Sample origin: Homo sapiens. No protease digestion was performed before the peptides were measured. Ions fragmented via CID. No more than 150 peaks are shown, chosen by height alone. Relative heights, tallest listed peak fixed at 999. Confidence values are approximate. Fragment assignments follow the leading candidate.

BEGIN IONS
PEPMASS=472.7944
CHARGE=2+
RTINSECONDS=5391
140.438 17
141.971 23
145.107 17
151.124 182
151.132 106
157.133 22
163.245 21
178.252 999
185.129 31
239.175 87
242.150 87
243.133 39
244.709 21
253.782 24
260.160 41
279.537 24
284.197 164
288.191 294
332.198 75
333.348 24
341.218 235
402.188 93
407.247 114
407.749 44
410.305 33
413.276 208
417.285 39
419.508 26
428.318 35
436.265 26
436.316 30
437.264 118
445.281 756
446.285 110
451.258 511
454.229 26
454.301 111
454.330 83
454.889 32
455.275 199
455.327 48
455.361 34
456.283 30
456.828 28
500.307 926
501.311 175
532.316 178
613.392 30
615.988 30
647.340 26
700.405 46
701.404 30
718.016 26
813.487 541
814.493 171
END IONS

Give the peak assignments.
157.133 a2 | 185.129 b2 | 332.198 b3 | 413.276 y4 | 417.285 a4 | 445.281 b4 | 446.285 b4 isotope | 500.307 y5 | 501.311 y5 isotope | 532.316 b5 | 613.392 y6 | 700.405 b7 | 701.404 b7 isotope | 813.487 b8 | 814.493 b8 isotope

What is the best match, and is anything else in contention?
* ALFISPALI | almost certain, 99%

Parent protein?
ATP synthase F(0) complex subunit C1, mitochondrial (ATP5MC1, P05496), residues 6 to 14.